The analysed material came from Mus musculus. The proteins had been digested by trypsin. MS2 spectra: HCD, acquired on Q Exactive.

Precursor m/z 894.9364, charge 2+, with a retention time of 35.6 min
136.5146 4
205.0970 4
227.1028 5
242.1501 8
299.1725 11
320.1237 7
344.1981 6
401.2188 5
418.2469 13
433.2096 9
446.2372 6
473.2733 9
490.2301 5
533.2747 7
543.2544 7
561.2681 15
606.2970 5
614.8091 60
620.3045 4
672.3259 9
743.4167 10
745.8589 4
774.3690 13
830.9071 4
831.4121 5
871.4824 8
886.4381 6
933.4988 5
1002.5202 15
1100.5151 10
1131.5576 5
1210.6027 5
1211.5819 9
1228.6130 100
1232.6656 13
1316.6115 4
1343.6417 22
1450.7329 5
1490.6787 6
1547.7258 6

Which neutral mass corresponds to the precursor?
1787.858 Da, found by subtracting 1.00728 from the m/z and multiplying the difference by 2.

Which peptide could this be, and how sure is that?
- AGLGFDPEMQNRPTQK [very high, 99%]

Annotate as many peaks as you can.
473.2733  y4
743.4167  y6
871.4824  y7
1002.5202  y8
1131.5576  y9
1228.6130  y10
614.8091  y10^2
1343.6417  y11
672.3259  y11^2
745.8589  y12^2
1547.7258  y13
774.3690  y13^2
830.9071  y14^2
242.1501  b3
299.1725  b4
446.2372  b5
561.2681  b6
1316.6115  b12
1210.6027  y10-H2O
1211.5819  y10-NH3
606.2970  y10-NH3^2
543.2544  b6-H2O
418.2469  a5
533.2747  a6
886.4381  precursor-NH3^2
205.0970  internal-GF
227.1028  internal-PE
320.1237  internal-GFD
433.2096  internal-LGFD
831.4121  y14^2 13C

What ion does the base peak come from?
It is y10 at m/z 1228.6130: the last 10 residues (PEMQNRPTQK), charge 1+.

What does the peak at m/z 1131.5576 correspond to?
The peak at m/z 1131.5576 is y9: the last 9 residues (EMQNRPTQK), charge 1+.

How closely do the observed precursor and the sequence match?
The m/z calculates to 894.9385, so the error is -2.4 ppm.

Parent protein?
ATP-binding cassette sub-family F member 1 (Abcf1, Q6P542), residues 428 to 443.